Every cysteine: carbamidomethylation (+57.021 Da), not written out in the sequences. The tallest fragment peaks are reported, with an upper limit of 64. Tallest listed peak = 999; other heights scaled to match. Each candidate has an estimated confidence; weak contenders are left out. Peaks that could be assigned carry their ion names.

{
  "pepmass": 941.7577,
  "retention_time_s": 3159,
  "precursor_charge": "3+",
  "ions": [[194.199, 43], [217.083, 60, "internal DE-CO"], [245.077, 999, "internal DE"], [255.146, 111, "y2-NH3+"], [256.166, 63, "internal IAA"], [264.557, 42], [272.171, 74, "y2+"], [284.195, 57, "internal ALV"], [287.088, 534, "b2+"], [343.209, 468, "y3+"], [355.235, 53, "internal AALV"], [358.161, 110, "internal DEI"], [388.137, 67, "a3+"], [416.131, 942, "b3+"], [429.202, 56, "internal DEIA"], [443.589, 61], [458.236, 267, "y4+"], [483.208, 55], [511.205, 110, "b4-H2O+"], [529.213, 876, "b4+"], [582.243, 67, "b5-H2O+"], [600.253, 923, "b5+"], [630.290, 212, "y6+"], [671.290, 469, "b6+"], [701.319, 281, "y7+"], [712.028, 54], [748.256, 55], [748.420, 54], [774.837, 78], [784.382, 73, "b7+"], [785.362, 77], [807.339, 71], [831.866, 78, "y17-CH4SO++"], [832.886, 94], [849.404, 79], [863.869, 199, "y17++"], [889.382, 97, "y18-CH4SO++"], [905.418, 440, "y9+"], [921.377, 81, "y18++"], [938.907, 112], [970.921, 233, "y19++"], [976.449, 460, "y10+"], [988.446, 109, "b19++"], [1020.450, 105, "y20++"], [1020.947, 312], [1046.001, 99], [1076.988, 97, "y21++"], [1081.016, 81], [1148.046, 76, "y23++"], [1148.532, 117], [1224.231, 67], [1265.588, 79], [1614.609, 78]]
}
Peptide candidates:
* (+42.01)-EDEIAALVVDNGSGM(+15.99)CKAGFAGDDAPR - 0.99
Monoisotopic mass: 2822.2487 Da; Precursor error: +0.9 ppm; Share of listed intensity explained: 84%; Backbone bonds with an ion: 17 of 26; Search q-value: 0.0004; Measured neutral mass: 2822.251 Da

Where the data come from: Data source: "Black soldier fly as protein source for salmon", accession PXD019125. Source organism: Salmo salar. The sample: material: skin mucus; time: 7 weeks of feeding. Proteolysis: trypsin. Instrument = Q Exactive; fragmentation = HCD.